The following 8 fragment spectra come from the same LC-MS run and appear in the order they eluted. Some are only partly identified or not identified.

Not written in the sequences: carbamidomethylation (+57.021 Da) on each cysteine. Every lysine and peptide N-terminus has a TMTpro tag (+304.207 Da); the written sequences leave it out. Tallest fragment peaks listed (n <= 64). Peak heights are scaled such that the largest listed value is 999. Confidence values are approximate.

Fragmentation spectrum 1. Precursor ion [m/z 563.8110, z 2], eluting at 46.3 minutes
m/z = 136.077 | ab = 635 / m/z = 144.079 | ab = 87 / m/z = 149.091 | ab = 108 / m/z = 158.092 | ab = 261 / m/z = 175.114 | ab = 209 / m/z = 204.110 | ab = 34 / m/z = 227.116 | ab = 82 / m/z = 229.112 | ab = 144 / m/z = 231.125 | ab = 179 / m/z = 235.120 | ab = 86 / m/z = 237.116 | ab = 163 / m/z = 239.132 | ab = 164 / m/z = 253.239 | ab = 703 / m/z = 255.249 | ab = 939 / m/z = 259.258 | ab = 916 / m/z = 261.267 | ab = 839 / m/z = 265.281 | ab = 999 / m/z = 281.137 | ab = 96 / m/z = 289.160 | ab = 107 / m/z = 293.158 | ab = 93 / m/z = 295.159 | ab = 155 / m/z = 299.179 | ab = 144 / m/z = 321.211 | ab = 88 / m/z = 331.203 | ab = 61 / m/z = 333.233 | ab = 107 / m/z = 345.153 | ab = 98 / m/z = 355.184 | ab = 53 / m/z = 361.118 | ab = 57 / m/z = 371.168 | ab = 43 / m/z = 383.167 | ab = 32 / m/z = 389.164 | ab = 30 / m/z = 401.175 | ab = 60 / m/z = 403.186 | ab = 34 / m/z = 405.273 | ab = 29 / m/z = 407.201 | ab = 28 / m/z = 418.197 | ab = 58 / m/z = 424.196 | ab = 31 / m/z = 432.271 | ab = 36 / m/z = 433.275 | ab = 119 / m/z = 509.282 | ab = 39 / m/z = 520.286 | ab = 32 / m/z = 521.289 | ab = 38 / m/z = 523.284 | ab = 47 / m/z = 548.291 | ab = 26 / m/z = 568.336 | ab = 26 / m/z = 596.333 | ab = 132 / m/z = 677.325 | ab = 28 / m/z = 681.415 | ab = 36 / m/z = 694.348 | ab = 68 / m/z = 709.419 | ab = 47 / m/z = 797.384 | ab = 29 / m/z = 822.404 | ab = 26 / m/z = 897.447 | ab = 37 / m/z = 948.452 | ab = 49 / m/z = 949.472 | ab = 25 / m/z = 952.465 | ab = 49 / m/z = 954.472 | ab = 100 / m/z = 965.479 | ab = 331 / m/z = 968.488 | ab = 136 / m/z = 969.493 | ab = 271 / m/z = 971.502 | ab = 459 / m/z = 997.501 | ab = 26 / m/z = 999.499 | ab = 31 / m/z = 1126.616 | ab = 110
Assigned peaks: {"Y immonium": 136.08, "y1-NH3": 158.09, "y3-NH3": 401.18, "a2": 405.27, "y3": 418.20, "b2": 433.28, "a3": 568.34, "b3": 596.33, "y5-NH3": 677.33, "y5": 694.35, "b4": 709.42, "precursor": 1126.62}
Candidate: AGYLNER (confidence 85%)
Elemental formula: C43[13C]7H80N12[15N]2O15; Monoisotopic mass: 1125.6103 Da; Backbone bonds with an ion: 3 of 6; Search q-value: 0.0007

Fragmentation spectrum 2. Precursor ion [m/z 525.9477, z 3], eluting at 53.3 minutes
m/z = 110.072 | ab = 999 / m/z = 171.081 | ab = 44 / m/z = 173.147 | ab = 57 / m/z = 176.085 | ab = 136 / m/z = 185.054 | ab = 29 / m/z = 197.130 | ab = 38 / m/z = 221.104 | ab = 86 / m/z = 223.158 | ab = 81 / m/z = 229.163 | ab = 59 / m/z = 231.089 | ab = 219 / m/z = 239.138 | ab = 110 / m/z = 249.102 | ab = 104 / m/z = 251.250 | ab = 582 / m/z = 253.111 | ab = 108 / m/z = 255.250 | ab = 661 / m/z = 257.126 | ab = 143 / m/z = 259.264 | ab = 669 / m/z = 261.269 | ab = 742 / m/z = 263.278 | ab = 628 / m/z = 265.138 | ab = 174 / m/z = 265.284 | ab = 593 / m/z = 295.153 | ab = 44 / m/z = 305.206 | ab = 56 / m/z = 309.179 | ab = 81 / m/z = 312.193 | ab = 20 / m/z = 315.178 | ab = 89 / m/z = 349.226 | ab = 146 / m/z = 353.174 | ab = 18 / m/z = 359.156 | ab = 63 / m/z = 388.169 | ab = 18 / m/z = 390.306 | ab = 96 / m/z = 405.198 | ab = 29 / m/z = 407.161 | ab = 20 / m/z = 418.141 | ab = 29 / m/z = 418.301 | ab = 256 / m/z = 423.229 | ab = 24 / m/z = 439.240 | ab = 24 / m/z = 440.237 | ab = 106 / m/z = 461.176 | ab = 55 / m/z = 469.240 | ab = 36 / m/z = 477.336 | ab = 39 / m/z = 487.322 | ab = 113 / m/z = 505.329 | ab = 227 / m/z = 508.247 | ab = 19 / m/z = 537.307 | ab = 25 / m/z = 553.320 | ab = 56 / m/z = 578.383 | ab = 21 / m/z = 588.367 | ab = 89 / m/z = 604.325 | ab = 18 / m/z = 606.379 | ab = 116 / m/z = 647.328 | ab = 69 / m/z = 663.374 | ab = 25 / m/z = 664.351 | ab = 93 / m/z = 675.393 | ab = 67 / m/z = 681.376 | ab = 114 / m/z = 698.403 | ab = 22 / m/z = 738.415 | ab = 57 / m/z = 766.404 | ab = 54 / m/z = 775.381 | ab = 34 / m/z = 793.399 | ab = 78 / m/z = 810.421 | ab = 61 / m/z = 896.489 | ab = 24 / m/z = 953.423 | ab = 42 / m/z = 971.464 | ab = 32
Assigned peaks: {"H immonium": 110.07, "y2-NH3": 295.15, "a1": 390.31, "internal CEQ": 418.14, "b1": 418.30, "y3": 440.24, "a2": 477.34, "b2-H2O": 487.32, "b2": 505.33, "y4": 553.32, "a3": 578.38, "b3-H2O": 588.37, "b3": 606.38, "y5-NH3": 664.35, "y5": 681.38, "a4": 738.42, "b4": 766.40, "y6-NH3": 793.40, "y6": 810.42, "y7-NH3": 953.42}
Candidate: LSTCEQLQHR (confidence 99%)
Elemental formula: C59[13C]7H111N19[15N]2O21S; Monoisotopic mass: 1574.8160 Da; Backbone bonds with an ion: 7 of 9; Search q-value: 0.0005

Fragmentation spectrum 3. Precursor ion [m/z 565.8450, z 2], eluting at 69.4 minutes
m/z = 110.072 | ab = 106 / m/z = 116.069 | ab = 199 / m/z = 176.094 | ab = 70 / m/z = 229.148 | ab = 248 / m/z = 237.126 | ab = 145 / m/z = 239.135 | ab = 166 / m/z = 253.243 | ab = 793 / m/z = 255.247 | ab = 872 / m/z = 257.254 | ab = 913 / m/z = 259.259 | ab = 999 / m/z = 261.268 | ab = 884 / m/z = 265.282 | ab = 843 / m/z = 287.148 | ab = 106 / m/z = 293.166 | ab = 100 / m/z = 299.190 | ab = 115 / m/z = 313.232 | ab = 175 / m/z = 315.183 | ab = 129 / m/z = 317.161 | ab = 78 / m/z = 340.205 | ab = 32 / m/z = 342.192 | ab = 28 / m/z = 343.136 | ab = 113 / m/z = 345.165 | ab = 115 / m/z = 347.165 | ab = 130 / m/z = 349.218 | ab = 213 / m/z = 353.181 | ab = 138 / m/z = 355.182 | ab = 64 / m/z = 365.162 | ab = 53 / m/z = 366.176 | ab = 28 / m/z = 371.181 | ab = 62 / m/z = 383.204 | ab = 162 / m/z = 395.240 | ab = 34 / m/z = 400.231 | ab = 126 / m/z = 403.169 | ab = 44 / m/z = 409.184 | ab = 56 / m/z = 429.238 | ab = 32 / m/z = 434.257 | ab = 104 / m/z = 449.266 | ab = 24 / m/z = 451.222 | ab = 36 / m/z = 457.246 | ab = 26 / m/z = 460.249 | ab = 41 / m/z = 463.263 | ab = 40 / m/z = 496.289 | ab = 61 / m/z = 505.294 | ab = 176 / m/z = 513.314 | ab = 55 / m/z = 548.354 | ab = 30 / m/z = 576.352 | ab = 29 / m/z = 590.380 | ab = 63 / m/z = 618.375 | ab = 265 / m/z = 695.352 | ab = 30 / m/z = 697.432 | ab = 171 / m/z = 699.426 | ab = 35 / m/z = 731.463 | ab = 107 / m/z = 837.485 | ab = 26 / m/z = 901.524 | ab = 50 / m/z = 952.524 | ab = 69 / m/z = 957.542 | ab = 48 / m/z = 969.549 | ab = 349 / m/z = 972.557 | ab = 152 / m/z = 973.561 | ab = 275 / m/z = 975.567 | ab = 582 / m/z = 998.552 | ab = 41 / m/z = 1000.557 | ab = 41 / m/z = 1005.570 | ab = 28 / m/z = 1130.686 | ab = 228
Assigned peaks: {"y6++": 349.22, "y3-NH3": 383.20, "y3": 400.23, "b1": 434.26, "y4-NH3": 496.29, "b2": 505.29, "y4": 513.31, "a3": 590.38, "b3": 618.38, "y6": 697.43, "b4": 731.46, "precursor": 1130.69}
Candidate: EAILPQR (confidence 85%)
Elemental formula: C44[13C]7H88N12[15N]2O14; Monoisotopic mass: 1129.6780 Da; Backbone bonds with an ion: 4 of 6; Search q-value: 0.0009

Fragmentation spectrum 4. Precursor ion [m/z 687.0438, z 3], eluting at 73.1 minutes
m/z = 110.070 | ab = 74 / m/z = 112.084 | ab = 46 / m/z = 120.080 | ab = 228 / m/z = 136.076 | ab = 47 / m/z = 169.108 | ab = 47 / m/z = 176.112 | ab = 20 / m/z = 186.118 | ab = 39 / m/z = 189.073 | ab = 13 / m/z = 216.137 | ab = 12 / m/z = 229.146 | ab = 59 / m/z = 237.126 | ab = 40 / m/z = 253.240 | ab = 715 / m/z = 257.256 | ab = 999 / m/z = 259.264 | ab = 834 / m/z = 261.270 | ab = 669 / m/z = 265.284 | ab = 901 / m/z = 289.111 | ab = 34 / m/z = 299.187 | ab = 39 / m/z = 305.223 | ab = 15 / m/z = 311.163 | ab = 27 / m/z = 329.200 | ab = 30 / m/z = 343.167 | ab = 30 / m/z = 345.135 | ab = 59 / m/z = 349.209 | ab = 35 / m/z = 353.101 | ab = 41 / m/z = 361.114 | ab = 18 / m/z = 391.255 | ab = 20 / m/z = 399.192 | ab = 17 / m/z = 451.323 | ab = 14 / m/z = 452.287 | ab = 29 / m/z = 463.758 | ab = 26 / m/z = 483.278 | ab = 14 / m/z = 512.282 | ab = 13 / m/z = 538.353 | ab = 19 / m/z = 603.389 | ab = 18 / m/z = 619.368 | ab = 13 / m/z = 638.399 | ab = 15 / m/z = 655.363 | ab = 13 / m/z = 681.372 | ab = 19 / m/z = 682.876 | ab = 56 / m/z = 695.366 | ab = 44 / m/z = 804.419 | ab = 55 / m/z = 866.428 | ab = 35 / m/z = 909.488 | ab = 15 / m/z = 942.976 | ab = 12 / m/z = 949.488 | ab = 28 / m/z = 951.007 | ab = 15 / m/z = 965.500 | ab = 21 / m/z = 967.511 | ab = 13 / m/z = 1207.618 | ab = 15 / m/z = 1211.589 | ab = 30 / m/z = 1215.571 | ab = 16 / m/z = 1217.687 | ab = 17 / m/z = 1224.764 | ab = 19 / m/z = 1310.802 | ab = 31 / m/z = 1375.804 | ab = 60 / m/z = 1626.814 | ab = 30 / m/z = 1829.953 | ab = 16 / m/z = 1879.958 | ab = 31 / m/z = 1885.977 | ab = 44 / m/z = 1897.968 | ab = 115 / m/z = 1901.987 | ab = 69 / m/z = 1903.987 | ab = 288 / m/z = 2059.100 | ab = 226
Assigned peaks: {"F immonium": 120.08, "y1": 451.32, "b1": 452.29, "y2": 538.35, "precursor-NH3+++": 681.37, "y10++": 682.88, "b3": 695.37, "y12++": 804.42, "b5": 866.43, "b6": 965.50, "precursor": 2059.10}
Candidate: FQDGNVEGDRVSK (confidence 90%)
Elemental formula: C76[13C]14H145N21[15N]4O29; Monoisotopic mass: 2058.0991 Da; Backbone bonds with an ion: 6 of 12; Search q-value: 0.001

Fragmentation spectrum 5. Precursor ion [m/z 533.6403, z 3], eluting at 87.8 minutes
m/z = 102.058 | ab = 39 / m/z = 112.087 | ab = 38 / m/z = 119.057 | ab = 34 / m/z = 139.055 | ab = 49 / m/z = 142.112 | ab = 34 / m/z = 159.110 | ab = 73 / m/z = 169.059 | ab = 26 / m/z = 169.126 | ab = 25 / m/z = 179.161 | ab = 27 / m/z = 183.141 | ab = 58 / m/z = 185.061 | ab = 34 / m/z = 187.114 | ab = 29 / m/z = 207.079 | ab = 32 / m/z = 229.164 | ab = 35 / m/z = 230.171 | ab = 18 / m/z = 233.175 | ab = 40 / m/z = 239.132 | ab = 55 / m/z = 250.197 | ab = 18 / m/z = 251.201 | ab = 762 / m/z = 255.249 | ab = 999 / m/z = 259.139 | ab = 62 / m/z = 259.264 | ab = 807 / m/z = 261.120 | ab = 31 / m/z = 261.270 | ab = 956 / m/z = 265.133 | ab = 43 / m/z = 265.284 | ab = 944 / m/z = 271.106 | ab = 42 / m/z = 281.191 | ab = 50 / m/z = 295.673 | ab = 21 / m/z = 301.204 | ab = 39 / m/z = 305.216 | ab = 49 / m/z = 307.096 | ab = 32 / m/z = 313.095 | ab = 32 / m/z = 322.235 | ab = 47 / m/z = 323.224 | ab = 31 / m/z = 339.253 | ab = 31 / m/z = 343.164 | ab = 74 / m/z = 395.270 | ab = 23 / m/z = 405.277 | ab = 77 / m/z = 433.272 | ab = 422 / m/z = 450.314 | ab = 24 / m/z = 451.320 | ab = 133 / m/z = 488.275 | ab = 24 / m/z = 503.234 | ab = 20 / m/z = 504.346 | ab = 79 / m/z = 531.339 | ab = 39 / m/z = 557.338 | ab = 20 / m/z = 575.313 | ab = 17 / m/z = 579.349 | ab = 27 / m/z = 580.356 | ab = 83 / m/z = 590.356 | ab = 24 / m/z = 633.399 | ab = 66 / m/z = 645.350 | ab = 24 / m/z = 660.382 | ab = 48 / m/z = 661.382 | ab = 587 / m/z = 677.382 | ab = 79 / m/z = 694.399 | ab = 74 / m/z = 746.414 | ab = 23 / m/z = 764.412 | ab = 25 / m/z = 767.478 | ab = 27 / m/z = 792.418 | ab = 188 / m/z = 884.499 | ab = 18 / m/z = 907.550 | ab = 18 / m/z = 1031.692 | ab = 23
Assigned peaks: {"a1": 405.28, "b1": 433.27, "y1": 451.32, "a2": 504.35, "y7-NH3++": 575.31, "y2": 580.36, "a3": 633.40, "b3": 661.38, "y3-NH3": 677.38, "y3": 694.40, "b4": 792.42}
Candidate: QVEMLNEK (confidence 99%)
Elemental formula: C57[13C]14H121N13[15N]4O21S; Monoisotopic mass: 1597.8995 Da; Backbone bonds with an ion: 6 of 7; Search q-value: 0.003

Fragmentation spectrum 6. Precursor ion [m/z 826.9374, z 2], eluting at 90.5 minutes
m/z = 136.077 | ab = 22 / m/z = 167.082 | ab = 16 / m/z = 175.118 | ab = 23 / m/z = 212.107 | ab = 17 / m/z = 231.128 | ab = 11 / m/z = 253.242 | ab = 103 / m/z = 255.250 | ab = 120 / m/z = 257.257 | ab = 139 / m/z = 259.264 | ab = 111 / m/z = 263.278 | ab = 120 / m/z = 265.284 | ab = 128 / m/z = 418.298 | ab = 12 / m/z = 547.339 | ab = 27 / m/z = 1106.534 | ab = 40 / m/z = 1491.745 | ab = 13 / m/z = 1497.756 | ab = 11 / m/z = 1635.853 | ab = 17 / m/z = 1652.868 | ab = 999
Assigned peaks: {"Y immonium": 136.08, "y1": 175.12, "b1": 418.30, "b2": 547.34, "y9": 1106.53, "precursor": 1652.87}
Candidate: LEPNVQAQMYR (confidence 85%)
Elemental formula: C66[13C]7H118N18[15N]2O21S; Monoisotopic mass: 1651.8677 Da; Backbone bonds with an ion: 3 of 10; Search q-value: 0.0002

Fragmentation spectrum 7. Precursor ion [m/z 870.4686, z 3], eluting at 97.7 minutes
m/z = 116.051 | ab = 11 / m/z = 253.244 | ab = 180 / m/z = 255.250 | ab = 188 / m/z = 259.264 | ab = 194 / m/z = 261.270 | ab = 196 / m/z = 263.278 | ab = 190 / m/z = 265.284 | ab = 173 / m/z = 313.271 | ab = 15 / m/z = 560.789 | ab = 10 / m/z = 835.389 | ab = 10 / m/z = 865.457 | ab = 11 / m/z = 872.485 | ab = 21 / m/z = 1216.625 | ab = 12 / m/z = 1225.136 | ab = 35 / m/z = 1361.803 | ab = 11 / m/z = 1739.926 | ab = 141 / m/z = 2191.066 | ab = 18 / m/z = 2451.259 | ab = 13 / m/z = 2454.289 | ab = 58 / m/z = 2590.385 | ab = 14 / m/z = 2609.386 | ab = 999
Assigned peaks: {"precursor": 2609.39}
Candidate: LCEELNGEALESQQKPR (confidence 60%)

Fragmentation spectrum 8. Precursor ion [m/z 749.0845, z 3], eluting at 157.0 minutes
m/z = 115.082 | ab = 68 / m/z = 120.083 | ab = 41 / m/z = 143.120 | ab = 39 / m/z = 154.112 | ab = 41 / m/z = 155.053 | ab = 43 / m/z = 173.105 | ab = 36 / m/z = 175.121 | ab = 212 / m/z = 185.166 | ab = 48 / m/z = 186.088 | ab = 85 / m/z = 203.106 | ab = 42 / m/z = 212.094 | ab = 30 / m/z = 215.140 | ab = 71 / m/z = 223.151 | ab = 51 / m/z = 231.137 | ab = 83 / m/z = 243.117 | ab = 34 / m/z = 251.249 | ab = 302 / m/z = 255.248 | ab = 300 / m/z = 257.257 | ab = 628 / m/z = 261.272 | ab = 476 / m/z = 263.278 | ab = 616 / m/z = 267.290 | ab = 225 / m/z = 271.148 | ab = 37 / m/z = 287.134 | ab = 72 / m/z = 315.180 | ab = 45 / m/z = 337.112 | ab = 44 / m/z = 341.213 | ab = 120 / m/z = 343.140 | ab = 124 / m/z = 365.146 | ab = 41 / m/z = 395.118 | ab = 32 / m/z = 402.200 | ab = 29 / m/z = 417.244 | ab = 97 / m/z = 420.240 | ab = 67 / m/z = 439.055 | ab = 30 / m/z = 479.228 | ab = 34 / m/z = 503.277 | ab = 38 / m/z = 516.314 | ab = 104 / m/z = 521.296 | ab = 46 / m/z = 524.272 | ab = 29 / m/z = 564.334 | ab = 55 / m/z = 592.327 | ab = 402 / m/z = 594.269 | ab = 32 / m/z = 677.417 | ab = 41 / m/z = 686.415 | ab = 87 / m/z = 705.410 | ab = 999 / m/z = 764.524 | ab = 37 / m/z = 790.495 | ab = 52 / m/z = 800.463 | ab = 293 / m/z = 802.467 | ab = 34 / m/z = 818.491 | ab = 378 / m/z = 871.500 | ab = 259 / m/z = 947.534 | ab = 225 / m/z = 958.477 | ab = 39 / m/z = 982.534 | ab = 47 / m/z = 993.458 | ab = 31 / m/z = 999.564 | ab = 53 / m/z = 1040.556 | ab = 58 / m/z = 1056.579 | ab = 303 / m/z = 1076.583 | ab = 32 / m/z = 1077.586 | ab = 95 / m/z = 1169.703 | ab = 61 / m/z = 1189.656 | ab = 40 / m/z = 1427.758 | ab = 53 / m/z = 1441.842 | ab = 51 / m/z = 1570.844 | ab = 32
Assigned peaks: {"y1": 175.12, "internal GQ": 186.09, "y2-NH3": 287.13, "y3": 417.24, "b1": 420.24, "b2-H2O": 503.28, "y4": 516.31, "b2": 521.30, "a3": 564.33, "b3": 592.33, "a4": 677.42, "y6": 686.42, "b4": 705.41, "a5": 790.50, "y7": 800.46, "b5": 818.49, "y8": 871.50, "b6": 947.53, "y9-NH3": 982.53, "y9": 999.56, "y10": 1056.58, "b7": 1076.58, "b8": 1189.66, "y13": 1427.76}
Candidate: DTALLEELGQANGLVLER (confidence 99%)
Elemental formula: C91[13C]7H166N24[15N]2O33; Monoisotopic mass: 2244.2286 Da; Backbone bonds with an ion: 15 of 17; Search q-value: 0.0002

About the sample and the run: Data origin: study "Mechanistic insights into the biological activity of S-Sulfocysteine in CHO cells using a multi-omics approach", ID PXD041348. Biological source: Cricetulus griseus. The study examines how S-sulfocysteine, a cysteine derivative used in feeds, is taken up and metabolized by antibody-producing CHO-K1 GS cells during a fed-batch process. Cells fed cysteine or S-sulfocysteine were sampled over culture days for metabolomics and TMT-based proteomics. These runs are high-pH fractions of one TMT-multiplexed day-10 proteome sample. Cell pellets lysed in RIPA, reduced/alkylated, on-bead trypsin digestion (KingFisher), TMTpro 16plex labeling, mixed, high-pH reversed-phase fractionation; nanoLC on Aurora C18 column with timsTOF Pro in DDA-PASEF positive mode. The digest was prepared with trypsin. The spectra were recorded on timsTOF Pro.